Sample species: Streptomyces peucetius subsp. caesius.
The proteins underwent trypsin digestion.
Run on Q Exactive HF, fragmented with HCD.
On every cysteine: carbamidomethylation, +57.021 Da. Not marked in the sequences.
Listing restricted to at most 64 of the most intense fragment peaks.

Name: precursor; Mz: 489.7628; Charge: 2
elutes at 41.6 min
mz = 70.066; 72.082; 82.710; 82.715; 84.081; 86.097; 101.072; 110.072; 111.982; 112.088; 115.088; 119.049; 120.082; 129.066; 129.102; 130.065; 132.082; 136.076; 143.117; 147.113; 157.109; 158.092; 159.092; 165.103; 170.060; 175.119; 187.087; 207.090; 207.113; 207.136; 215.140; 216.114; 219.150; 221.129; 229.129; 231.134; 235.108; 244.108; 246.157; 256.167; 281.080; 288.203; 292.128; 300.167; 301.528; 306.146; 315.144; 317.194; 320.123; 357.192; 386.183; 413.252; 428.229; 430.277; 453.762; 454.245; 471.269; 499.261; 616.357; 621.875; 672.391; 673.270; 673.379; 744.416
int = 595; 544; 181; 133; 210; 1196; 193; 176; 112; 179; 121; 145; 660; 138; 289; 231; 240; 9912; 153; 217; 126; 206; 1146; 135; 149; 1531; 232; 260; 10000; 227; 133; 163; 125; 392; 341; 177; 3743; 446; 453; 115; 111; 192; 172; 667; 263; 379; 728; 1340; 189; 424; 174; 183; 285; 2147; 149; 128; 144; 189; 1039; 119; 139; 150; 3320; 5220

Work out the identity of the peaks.
175.119: y1 +R; 246.157: y2 +A; 317.194: y3 +A; 430.277: y4 +L; 616.357: y5 +W; 673.379: y6 +G; 744.416: y7 +A; 454.245: y8²⁺ +Y; 235.108: b2 +AY; 306.146: b3 +A; 157.109: y1-H2O; 158.092: y1-NH3; 229.129: y2-NH3; 300.167: y3-NH3; 413.252: y4-NH3; 207.113: a2; 101.072: internal-AG-CO; 129.066: internal-AG; 216.114: internal-GW-CO; 244.108: internal-GW; 256.167: internal-LAA; 292.128: internal-YAG; 315.144: internal-AGW; 357.192: internal-GWL; 428.229: internal-AGWL; 86.097: imm. L/I; 112.088: imm. R-NH3; 136.076: imm. Y; 159.092: imm. W

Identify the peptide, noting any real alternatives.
{"AYAGWLAAR": "very high"}

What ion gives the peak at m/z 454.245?
m/z 454.245 = y8²⁺; the last 8 residues (YAGWLAAR), charge 2+.

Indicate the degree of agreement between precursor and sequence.
That is an error of +2.8 ppm, since the calculated m/z is 489.7614.